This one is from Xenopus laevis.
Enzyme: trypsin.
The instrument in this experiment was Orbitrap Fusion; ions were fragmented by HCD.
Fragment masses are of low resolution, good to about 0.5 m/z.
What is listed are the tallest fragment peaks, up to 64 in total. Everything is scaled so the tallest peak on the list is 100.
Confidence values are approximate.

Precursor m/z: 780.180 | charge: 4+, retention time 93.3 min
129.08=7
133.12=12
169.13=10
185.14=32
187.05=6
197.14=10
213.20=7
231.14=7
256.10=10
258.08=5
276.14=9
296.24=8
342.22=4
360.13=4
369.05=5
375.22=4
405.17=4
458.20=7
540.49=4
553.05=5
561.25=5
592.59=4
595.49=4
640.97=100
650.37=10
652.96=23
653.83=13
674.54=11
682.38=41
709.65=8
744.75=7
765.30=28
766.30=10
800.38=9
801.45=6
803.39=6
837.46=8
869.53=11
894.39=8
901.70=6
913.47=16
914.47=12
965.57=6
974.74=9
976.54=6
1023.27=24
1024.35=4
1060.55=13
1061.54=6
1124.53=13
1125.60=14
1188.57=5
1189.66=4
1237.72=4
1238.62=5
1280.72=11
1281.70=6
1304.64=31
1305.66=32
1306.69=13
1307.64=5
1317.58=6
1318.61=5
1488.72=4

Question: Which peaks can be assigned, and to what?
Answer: y5+ 561.25, y6+ 674.54, y7+ 803.39, y11+ 1304.64, y11++ 652.96, y12++ 709.65, y13+ 1488.72, y15++ 837.46, y17++ 965.57, b2+ 213.20, b7+ 800.38, b8+ 913.47, b9+ 1060.55, b10+ 1188.57, b11+ 1317.58, y1-H2O+ 129.08, y2-H2O+ 276.14, b11-H2O++ 650.37, a2+ 185.14, b7+ isotope 801.45, b8+ isotope 914.47, b11+ isotope 1318.61

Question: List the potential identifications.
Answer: VISSRQEIFQEQLAAIPEFKELGPLFK, probability 99%

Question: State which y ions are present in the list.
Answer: y5, y6, y7, y11, y12, y13, y15 and y17.